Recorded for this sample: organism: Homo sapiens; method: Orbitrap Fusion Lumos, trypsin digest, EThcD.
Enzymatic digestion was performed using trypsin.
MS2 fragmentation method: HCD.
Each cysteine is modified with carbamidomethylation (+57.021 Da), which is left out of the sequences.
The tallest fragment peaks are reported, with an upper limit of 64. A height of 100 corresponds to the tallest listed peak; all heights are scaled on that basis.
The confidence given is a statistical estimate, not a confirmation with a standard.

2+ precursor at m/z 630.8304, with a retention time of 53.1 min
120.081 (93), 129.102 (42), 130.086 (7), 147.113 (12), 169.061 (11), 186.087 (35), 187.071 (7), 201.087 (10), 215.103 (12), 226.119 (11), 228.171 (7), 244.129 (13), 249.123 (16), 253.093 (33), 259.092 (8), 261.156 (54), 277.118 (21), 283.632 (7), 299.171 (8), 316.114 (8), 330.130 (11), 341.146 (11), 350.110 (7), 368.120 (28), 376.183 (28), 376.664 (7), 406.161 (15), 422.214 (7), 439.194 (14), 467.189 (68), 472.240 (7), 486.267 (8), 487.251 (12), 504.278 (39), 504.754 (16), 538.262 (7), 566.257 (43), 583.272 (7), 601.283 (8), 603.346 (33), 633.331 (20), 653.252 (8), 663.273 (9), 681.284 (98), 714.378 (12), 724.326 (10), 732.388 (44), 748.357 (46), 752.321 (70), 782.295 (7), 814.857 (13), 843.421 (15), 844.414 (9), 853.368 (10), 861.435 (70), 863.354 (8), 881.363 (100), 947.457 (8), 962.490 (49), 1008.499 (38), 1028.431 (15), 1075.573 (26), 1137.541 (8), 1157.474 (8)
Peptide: GQITLDSNLSGR (fairly confident, 90%)
Mods: none; Formula: C51H89N17O20; Theoretical neutral mass: 1259.6470 Da; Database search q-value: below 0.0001; Precursor neutral mass: 1259.646 Da
Annotation:
120.081 93 none
129.102 42 none
130.086 7 none
147.113 12 none
169.061 11 b2-NH3
186.087 35 b2
187.071 7 none
201.087 10 none
215.103 12 none
226.119 11 none
228.171 7 none
244.129 13 none
249.123 16 none
253.093 33 none
259.092 8 none
261.156 54 none
277.118 21 none
283.632 7 none
299.171 8 b3
316.114 8 none
330.130 11 none
341.146 11 none
350.110 7 none
368.120 28 none
376.183 28 none
376.664 7 none
406.161 15 none
422.214 7 none
439.194 14 none
467.189 68 none
472.240 7 none
486.267 8 none
487.251 12 none
504.278 39 none
504.754 16 none
538.262 7 none
566.257 43 none
583.272 7 none
601.283 8 none
603.346 33 none
633.331 20 y6
653.252 8 none
663.273 9 none
681.284 98 none
714.378 12 none
724.326 10 none
732.388 44 none
748.357 46 y7
752.321 70 none
782.295 7 none
814.857 13 none
843.421 15 none
844.414 9 y8-NH3
853.368 10 none
861.435 70 y8
863.354 8 none
881.363 100 none
947.457 8 none
962.490 49 y9
1008.499 38 none
1028.431 15 none
1075.573 26 y10
1137.541 8 none
1157.474 8 none
Probable second peptide in the scan: HDDVVDAEFEEVKDNK, charge 3, m/z 630.29; its peaks: 147.11 = y1, 253.09 = b2, 261.16 = y2, 368.12 = b3, 376.18 = y3, 467.19 = b4, 504.28 = y4, 566.26 = b5, 603.35 = y5, 681.28 = b6, 732.39 = y6, 752.32 = b7, 881.36 = b8, 1008.50 = y8, 1028.43 = b9, 1137.54 = y9, 1157.47 = b10